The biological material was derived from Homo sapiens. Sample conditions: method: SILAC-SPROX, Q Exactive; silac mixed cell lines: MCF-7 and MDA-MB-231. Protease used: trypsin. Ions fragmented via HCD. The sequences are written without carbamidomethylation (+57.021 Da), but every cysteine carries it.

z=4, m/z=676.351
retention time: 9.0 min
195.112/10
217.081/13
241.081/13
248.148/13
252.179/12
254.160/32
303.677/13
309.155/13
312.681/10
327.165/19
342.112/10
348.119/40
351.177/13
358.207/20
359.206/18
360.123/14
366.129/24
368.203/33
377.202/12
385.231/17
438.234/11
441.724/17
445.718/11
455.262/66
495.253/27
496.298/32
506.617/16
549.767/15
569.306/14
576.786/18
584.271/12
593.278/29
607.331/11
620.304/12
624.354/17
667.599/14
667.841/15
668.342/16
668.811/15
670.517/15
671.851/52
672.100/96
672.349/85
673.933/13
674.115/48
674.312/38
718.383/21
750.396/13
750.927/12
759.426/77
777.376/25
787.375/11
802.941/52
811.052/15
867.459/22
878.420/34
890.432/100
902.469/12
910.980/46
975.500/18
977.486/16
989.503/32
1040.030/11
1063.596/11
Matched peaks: 672.100 = precursor-NH3++++; 672.349 = precursor-NH3++++ M+1; 759.426 = y13++; 455.262 = y4; 671.851 = precursor-H2O++++; 802.941 = y14++; 910.980 = y16++; 368.203 = b3; 496.298 = b4; 254.160 = b2; 593.278 = b10++; 867.459 = y15++; 358.207 = y3; 975.500 = y17++; 624.354 = b5; 441.724 = b7++; 506.617 = y13+++; 549.767 = b9++; 569.306 = y5; 351.177 = b3-NH3; 303.677 = b5-H2O++; 217.081 = int. ES; 309.155 = int. NPP; 584.271 = b10-H2O++; 377.202 = b6++; 902.469 = y16-NH3++; 1040.030 = y18++; 607.331 = b5-NH3; 438.234 = y4-NH3; 312.681 = b5++; 195.112 = int. PP
Proposed peptide: RPNKQEESESPVERPLKENPPNK
Confidence: 0.99
Lower-ranked matches: none found
Modified residues: none
Formula: C114H188N36O40
Matched intensity: 55%
Bond coverage: 12 of 22
Protein match: SRSF protein kinase 1 (SRPK1, Q96SB4)
Position in protein: 302-324
Species: Homo sapiens
Precursor neutral mass: 2701.375 Da